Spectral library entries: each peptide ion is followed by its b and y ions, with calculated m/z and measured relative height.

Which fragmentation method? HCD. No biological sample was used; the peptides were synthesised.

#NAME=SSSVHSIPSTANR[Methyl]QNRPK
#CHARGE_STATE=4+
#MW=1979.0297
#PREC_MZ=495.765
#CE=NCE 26
Product m/z	RelativeIntensity	annotation
641.852	100.0	y11++
428.237	60.0	y11+++
602.662	40.0	y16+++
631.673	23.0	y17+++
593.326	22.0	y10++
540.629	14.0	y14+++
549.810	12.0	y9++
741.910	9.0	y13++
698.347	8.0	b7
175.071	7.0	b2
585.263	6.0	b6
293.135	3.0	b6++
499.286	3.0	y8++
573.652	3.0	y15+++
349.677	2.0	b7++
498.231	2.0	b5
810.440	2.0	y14++

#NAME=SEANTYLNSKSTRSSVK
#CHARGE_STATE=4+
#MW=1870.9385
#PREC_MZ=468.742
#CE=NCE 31
Product m/z	RelativeIntensity	annotation
603.844	100.0	y11++
217.082	88.7	b2
547.302	83.9	y10++
685.375	66.1	y12++
735.899	56.4	y13++
147.113	45.2	y1
490.280	27.4	y9++
457.253	17.7	y12+++
490.935	17.7	y13+++
764.426	17.7	y7
288.119	14.5	b3
528.950	14.5	y14+++
792.921	14.5	y14++
552.629	11.3	y15+++
402.898	8.1	y11+++
382.717	6.5	y7++
246.181	4.8	y2
979.553	4.8	y9
503.210	3.2	b5
892.521	3.2	y8
1093.596	3.2	y10

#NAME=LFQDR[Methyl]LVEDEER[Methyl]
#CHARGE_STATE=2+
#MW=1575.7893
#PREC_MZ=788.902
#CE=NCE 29
Product m/z	RelativeIntensity	annotation
537.283	100.0	y8++
318.177	90.0	y2
447.220	75.0	y3
189.135	56.0	y1
1130.584	55.0	b9
1259.627	48.0	b10
562.247	26.0	y4
1388.669	23.0	b11
903.442	19.0	y7
1015.557	16.0	b8
886.515	5.0	b7
691.289	4.0	y5

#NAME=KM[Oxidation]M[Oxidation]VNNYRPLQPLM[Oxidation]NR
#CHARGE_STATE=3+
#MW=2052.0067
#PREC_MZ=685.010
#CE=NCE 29
Product m/z	RelativeIntensity	annotation
766.394	100.0	y12++
889.445	85.7	y14++
815.928	71.4	y13++
962.963	71.4	y15++
175.119	42.8	y1
646.334	42.8	y5
276.138	28.6	b2
535.250	28.6	b8++
640.318	28.6	b10++
704.347	28.6	b11++
709.372	28.6	y11++
984.530	28.6	y8

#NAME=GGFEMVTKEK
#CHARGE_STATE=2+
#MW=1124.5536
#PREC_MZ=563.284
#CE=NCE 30
Product m/z	RelativeIntensity	annotation
735.407	100.0	y6
864.450	76.0	y7
505.298	53.0	y4
604.366	53.0	y5
147.113	42.0	y1
506.263	40.0	y8++
262.119	37.0	b3
534.773	26.0	y9++
391.161	24.0	b4
404.250	24.0	y3
276.155	15.0	y2
522.202	13.0	b5
432.728	12.0	y7++
979.455	12.0	b9
115.050	9.0	b2
1011.518	8.0	y8
621.270	5.0	b6
722.318	4.0	b7

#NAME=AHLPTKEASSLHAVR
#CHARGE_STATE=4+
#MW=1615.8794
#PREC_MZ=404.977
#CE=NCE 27
Product m/z	RelativeIntensity	annotation
209.103	100.0	b2
432.574	82.0	y12+++
322.187	79.0	b3
345.224	75.0	y3
420.738	54.0	y8++
470.268	54.0	y13+++
482.283	54.0	y4
241.645	50.0	y4++
485.259	50.0	y9++
385.219	45.0	y7++
549.307	24.0	y10++
648.357	24.0	y12++
769.432	19.0	y7
175.119	17.0	y1
520.288	14.0	b5
599.831	14.0	y11++
341.703	13.0	y6++
274.187	12.0	y2
366.540	12.0	y10+++
595.367	12.0	y5
682.399	12.0	y6
389.216	10.0	b7++
298.187	8.0	y5++
840.469	8.0	y8
969.511	7.0	y9
424.895	6.0	b12+++
515.955	6.0	y14+++
400.223	5.0	y11+++
419.240	2.0	b4
424.735	2.0	b8++
468.251	2.0	b9++
511.767	2.0	b10++
568.309	2.0	b11++
1022.527	2.0	b10

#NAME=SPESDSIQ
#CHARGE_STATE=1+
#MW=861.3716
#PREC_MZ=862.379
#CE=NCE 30
Product m/z	RelativeIntensity	annotation
516.194	100.0	b5
314.135	89.0	b3
603.226	77.0	b6
185.092	47.0	b2
147.076	31.0	y1
716.310	31.0	b7
401.167	28.0	b4
260.160	17.0	y2
775.347	9.0	y7

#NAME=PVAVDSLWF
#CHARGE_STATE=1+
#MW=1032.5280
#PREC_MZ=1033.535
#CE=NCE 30
Product m/z	RelativeIntensity	annotation
268.166	100.0	b3
482.261	53.0	b5
367.234	37.0	b4
197.128	33.0	b2
569.293	33.0	b6
682.377	15.0	b7
352.166	11.0	y2

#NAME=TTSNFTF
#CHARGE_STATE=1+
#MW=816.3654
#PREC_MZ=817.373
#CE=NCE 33
Product m/z	RelativeIntensity	annotation
203.103	100.0	b2
551.246	100.0	b5
404.178	58.3	b4
267.134	44.3	y2
652.294	15.2	b6
166.086	10.1	y1
290.135	10.1	b3

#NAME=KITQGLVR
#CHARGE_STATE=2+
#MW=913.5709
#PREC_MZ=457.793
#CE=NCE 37
Product m/z	RelativeIntensity	annotation
673.399	100.0	y6
175.119	36.0	y1
786.483	35.0	y7
444.293	18.0	y4
572.352	13.0	y5
242.186	5.0	b2
274.187	3.0	y2
471.293	3.0	b4
387.271	2.0	y3

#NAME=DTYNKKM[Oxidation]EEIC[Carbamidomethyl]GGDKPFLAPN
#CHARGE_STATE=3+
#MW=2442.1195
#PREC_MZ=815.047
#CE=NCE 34
Product m/z	RelativeIntensity	annotation
230.114	100.0	y2
301.151	10.0	y3
133.061	6.0	y1
217.082	6.0	b2
750.378	3.0	b6
494.188	2.0	b4
578.253	2.0	b9++
658.356	2.0	y6
1015.521	2.0	y10
380.145	1.0	b3
622.283	1.0	b5
634.795	1.0	b10++
829.345	1.0	b14++
893.393	1.0	b15++
1107.514	1.0	b19++
1155.499	1.0	b9
1175.551	1.0	y11

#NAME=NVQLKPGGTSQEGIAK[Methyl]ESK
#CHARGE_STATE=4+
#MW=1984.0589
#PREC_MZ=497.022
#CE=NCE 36
Product m/z	RelativeIntensity	annotation
701.862	100.0	y14++
746.441	59.0	y7
576.335	40.0	y5
234.145	35.0	y2
875.483	28.0	y8
214.119	19.0	b2
505.298	17.0	y4
653.336	17.0	y13++
765.910	15.0	y15++
373.724	12.0	y7++
468.244	12.0	y14+++
147.113	10.0	y1
689.419	10.0	y6
342.177	9.0	b3
363.187	9.0	y3
876.468	8.0	b17++
1090.574	8.0	y10
438.245	7.0	y8++
624.825	6.0	y12++
448.253	5.0	b9++
288.671	3.0	y5++
455.261	3.0	b4
510.942	3.0	y15+++
545.791	3.0	y10++
1305.664	3.0	y13
502.275	2.0	y9++